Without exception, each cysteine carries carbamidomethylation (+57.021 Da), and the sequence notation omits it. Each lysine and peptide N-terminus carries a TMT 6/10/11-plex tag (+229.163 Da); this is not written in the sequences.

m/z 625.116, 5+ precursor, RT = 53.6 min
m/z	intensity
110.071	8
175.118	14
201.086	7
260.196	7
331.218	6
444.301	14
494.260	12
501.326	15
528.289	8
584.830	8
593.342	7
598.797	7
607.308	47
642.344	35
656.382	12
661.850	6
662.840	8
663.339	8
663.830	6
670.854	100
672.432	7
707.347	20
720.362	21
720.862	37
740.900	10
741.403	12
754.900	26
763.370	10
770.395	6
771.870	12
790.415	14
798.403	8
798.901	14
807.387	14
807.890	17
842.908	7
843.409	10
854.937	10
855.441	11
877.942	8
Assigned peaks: 175.118: y_1, 501.326: y_4, 494.260: y_8++, 607.308: y_10++, 707.347: y_12++, 771.870: y_13++, 807.387: y_14++, 842.908: y_15++, 331.218: b_1, 444.301: b_2, 656.382: b_4, 528.289: b_8++, 584.830: b_9++, 642.344: b_10++, 670.854: b_11++, 754.900: b_13++, 790.415: b_14++, 854.937: b_15++, 598.797: y_10-NH3++, 661.850: b_11-H2O++, 201.086: internal AE, 110.071: imm. H, 807.890: y_14++ iso1, 843.409: y_15++ iso1, 855.441: b_15++ iso1
Sequences that fit:
  TLPN(deam)GRDALDGPAAEAEPEHSFDGLRR: 95%
Modified residues: deamidation on N4 | Molecular formula: C130[13C]4H210N39[15N]O46 | Share of listed intensity explained: 72% | Protein: Plectin (PLEC, Q15149) | Protein positions: 2762-2788 | Neutral mass: 3120.544 Da | Order taken from the database: P3-N4, G5-A8, A16-E17, P18-E19, H20-D23, G24-R26

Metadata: The sample comes from Homo sapiens. The sample: material: cultured cells. Digested with trypsin. Instrument: Orbitrap Fusion Lumos, HCD.